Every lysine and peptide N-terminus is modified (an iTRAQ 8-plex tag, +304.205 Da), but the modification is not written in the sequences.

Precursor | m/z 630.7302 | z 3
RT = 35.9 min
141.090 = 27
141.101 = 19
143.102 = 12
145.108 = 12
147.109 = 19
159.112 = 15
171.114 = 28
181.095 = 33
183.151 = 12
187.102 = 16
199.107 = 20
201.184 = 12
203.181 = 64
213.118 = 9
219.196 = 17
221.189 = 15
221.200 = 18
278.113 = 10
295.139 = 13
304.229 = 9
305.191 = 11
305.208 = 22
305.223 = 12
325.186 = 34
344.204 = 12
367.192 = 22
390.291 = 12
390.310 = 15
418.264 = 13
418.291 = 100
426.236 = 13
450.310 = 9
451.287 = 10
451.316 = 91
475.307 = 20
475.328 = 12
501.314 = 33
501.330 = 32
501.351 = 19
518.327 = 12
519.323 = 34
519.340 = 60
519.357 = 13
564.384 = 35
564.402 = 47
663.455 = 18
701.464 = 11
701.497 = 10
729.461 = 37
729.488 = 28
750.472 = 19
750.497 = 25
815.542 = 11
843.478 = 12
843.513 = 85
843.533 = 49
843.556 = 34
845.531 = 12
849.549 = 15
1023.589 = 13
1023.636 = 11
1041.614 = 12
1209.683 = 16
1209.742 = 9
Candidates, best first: {"ITPLNPTVSVLK": "99%"}
Elemental formula: C73[13C]14H152N20[15N]2O23; Calculated mass: 1889.1811 Da; Backbone bonds with an ion: 9 of 11; Source protein: Radical SAM protein (TEU_07835, A0A097QUV0); Species: Thermococcus eurythermalis; Precursor neutral mass: 1889.169 Da
Fragment assignments: b1+ = 418.291; y1+ = 451.316; b2+ = 519.340; b5+ = 843.533; y2+ = 564.402; PLN internal = 325.186; b2-H2O+ = 501.330; b4+ = 729.488; y4+ = 750.497; intact tag = 305.208; y3+ = 663.455; a1+ = 390.310; y5+ = 849.549; TPLN internal = 426.236; b7+ = 1041.614; b7-H2O+ = 1023.636; b9-H2O+ = 1209.742

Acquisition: Source species: Thermococcus eurythermalis. The proteome of the piezophilic hyperthermophilic archaeon Thermococcus eurythermalis A501 was profiled to study cross-stress adaptation. This dataset covers pH adaptation: cells grown at low pH (pH 4) or high pH (pH 9), compared with optimal conditions (85°C, pH 7, 2.3% NaCl), with four replicate cultures per condition quantified by 8-plex iTRAQ. Sample details: strain: A501; material: cells; medium: Thermococcales rich medium; time: mid-exponential phase; mixed conditions: pH 4, pH 7 (control), pH 9; genome: CP008887-CP008888. enzyme=trypsin. Acquisition instrument: TripleTOF 5600.